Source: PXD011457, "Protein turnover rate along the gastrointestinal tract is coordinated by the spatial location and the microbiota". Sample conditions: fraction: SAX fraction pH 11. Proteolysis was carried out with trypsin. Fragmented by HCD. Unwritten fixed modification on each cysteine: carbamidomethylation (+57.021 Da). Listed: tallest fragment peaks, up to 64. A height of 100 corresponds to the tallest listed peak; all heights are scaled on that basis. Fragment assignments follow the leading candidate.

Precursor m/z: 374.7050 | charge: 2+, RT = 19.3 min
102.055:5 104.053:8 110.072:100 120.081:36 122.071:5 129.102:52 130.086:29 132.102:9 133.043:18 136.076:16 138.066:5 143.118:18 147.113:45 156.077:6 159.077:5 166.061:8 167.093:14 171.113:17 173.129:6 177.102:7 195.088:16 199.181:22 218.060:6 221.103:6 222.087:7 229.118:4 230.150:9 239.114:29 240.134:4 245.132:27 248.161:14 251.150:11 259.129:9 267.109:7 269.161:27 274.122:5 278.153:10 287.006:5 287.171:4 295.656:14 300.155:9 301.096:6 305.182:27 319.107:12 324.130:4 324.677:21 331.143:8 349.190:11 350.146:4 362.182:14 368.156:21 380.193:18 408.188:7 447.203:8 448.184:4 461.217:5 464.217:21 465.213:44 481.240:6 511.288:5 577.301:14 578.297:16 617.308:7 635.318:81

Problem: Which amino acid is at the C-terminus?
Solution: Lysine, K.

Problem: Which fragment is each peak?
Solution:
129.10	y1-H2O
130.09	y1-NH3
133.04	immonium C(cam)
143.12	a2
147.11	y1
171.11	b2
230.15	y2-H2O
248.16	y2
287.17	y3-H2O
301.10	internal CGT-H2O
305.18	y3
319.11	internal CGT
331.14	internal GLC
447.20	y4-H2O
448.18	y4-NH3
465.21	y4
578.30	y5
617.31	y6-H2O
635.32	y6

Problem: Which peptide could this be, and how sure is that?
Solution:
* LGLCGTK - secure, 99%

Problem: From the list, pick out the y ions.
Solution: y1, y2, y3, y4, y5 and y6.

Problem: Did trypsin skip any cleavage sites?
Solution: It has none.